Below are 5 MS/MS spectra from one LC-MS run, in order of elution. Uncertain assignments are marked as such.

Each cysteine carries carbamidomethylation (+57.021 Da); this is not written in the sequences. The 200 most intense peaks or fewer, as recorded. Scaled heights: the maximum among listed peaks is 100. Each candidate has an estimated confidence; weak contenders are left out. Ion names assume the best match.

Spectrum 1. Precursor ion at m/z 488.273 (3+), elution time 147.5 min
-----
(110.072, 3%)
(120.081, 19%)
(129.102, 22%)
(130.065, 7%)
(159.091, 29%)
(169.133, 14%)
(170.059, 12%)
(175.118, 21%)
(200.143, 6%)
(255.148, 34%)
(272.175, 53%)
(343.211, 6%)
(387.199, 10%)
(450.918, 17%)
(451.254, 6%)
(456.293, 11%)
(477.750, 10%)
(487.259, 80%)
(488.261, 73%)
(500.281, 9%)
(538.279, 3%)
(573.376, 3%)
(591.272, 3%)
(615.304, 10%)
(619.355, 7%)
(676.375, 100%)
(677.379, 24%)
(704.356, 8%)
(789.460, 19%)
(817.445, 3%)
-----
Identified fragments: no assignments
Peptide call: unassigned
Measured neutral mass: 1461.797 Da

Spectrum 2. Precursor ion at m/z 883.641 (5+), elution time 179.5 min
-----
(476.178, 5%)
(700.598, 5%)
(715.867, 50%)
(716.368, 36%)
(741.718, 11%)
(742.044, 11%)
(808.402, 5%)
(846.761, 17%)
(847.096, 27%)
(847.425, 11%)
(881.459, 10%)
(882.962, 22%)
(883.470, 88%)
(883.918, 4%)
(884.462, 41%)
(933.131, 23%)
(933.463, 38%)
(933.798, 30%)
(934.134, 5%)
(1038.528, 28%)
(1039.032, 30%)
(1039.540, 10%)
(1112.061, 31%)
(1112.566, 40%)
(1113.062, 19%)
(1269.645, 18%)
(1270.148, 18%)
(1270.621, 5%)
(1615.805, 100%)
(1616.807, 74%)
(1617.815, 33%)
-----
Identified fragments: no assignments
Peptide call: unknown
Measured neutral mass: 4413.169 Da

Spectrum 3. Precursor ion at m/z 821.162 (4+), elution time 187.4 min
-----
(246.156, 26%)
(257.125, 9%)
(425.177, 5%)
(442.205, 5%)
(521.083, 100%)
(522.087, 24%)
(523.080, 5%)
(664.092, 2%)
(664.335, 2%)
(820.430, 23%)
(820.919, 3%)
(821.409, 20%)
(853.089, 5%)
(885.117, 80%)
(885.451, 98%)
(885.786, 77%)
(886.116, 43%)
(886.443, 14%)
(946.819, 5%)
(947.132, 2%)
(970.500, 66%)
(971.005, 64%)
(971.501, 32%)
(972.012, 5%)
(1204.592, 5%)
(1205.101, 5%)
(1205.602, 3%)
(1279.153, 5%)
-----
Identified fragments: no assignments
Peptide call: unidentified
Measured neutral mass: 3280.619 Da

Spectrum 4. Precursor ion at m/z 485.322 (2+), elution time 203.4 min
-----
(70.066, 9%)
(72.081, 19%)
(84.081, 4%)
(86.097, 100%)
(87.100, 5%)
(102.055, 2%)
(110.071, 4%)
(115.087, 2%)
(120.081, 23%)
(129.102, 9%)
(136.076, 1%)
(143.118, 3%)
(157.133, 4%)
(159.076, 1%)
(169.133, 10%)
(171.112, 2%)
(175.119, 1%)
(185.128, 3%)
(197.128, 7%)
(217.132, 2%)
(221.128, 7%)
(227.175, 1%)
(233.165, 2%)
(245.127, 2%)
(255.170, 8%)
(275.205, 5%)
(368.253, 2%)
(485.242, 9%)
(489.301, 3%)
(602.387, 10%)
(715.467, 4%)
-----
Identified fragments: no assignments
Peptide call: unidentified
Measured neutral mass: 968.629 Da

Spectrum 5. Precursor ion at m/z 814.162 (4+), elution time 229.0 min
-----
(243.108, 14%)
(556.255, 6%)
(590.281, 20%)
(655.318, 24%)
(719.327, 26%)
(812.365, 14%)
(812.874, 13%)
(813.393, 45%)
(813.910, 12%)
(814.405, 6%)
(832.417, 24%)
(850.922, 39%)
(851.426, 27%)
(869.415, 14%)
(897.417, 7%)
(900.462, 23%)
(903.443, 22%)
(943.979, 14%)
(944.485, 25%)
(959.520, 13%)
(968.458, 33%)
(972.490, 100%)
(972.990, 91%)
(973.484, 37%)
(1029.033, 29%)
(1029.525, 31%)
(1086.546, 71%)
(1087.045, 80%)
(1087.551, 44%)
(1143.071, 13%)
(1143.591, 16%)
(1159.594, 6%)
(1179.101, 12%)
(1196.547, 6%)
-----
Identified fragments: 590.28 y4 | 719.33 y5 | 832.42 y6 | 903.44 y7 | 850.92 y14^2+ | 900.46 y15^2+ | 943.98 y16^2+ | 972.49 y17^2+ | 1029.03 y18^2+ | 1086.55 y19^2+ | 1143.07 y20^2+ | 556.26 b7 | 655.32 b8 | 897.42 b11 | 968.46 b12 | 1196.55 b14 | 813.91 p^4+ | 243.11 int GGQ | 851.43 y14^2+ 13C | 944.49 y16^2+ 13C | 972.99 y17^2+ 13C | 973.48 y17^2+ 13C2 | 1087.05 y19^2+ 13C | 1087.55 y19^2+ 13C2
Peptide call: AAGPAGMVGGQAIDLGSVGQKLDQQALEFMHR via the M+1 peak
Certainty: strong, 90%
Measured neutral mass: 3252.619 Da (M+1 peak)

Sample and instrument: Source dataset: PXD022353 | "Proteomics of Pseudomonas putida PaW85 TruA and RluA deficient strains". Source species: Pseudomonas putida KT2440. Recorded for this sample: strain: PaW85 (KT2440 isogenic); material: whole cells; genotype: wild type; medium: M9 glucose + casamino acids; time: mid-log phase. enzyme=trypsin. MS instrument: LTQ Orbitrap XL.